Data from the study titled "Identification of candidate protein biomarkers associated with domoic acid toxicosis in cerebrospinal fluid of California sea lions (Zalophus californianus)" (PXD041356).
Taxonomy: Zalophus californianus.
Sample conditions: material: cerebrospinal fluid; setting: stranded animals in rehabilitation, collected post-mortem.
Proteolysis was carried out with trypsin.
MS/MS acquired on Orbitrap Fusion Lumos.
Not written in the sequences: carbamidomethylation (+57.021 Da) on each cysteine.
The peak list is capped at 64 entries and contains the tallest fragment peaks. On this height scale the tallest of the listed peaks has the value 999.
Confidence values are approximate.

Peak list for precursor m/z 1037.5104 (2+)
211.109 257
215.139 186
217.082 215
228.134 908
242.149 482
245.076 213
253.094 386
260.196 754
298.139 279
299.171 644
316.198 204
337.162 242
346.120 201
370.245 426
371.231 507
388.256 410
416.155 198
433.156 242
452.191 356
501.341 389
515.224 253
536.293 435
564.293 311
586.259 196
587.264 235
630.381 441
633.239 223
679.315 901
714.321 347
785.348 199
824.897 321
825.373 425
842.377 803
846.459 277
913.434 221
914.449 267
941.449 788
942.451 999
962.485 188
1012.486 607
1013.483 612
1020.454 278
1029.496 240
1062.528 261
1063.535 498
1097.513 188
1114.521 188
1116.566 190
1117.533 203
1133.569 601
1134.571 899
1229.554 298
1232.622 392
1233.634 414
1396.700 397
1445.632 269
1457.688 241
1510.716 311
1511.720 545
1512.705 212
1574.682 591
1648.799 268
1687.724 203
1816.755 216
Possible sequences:
  VQAQHDYVATDTDELQLK [firm]
PTMs: none | Chemical formula: C89H140N24O33 | Calculated mass: 2073.0015 Da | Precursor mass error: +2.3 ppm | Explained intensity: 56% | Backbone bonds with an ion: 12 of 17 | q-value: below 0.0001 | Protein's organism: Zalophus californianus | Observed mass: 2073.006 Da
Explained peaks: b2 at 228.13; b6 at 679.32; b7 at 842.38; b8 at 941.45; y2 at 260.20; b3 at 299.17; b9 iso1 at 1013.48; b9 at 1012.49; y10 at 1133.57; y13 iso1 at 1511.72; y3-NH3 at 371.23; LQ internal at 242.15; y5 at 630.38; a5 at 536.29; y3-H2O at 370.25; y3 at 388.26; y4 at 501.34; HD internal at 253.09; AQHD internal at 452.19; b5 at 564.29; y13 at 1510.72; y7 at 846.46; y9 at 1062.53; b2-NH3 at 211.11; HDYV internal at 515.22; AQH internal at 337.16; TDTD internal at 433.16; TD internal at 217.08; DE internal at 245.08; HDY internal at 416.16